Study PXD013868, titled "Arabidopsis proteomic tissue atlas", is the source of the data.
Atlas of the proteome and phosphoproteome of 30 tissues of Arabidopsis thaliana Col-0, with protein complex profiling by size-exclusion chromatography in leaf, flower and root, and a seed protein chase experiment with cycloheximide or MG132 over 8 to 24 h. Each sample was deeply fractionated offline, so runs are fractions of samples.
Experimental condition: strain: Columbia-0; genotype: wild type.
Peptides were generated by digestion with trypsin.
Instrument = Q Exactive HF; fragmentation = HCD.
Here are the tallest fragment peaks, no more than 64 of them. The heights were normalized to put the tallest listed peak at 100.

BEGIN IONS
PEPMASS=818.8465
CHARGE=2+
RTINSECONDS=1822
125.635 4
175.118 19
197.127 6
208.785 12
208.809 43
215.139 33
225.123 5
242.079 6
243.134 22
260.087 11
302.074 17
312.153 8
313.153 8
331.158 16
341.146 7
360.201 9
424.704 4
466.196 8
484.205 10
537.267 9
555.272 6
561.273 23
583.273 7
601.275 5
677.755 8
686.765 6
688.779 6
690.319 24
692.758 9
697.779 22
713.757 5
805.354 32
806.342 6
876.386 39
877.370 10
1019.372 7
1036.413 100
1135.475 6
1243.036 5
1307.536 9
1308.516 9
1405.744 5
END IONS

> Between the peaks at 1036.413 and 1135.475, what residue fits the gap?
A difference of 99.062 is observed; it matches valine (V), residue mass 99.068.

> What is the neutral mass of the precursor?
The value is 1635.678 Da, the product of (m/z − 1.00728) and 2.

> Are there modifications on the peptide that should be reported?
Yep: deamidation on N4 and carbamidomethylation on C7.

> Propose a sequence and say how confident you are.
ELSN[Deamidated]GVC[Carbamidomethyl]ADESNGQR (prob. 98%)

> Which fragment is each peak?
175.118,y1
360.201,y3
561.273,y5
690.319,y6
805.354,y7
876.386,y8
1036.413,y9
1135.475,y10
1307.536,y12
697.779,y13++
243.134,b2
601.275,b6
1019.372,y9-NH3
688.779,y13-H2O++
225.123,b2-H2O
312.153,b3-H2O
484.205,b5-H2O
583.273,b6-H2O
215.139,a2
242.079,int(SN[Deamidated]G-H2O)
260.087,int(SN[Deamidated]G)

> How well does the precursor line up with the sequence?
Theory gives m/z 818.8470; the error is then -0.6 ppm.

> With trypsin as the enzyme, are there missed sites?
The peptide contains none.

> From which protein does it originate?
NAD(H) kinase 1 (NADK1, Q56YN3), residues 108 to 122 (not unique: other genes encoding it, 1).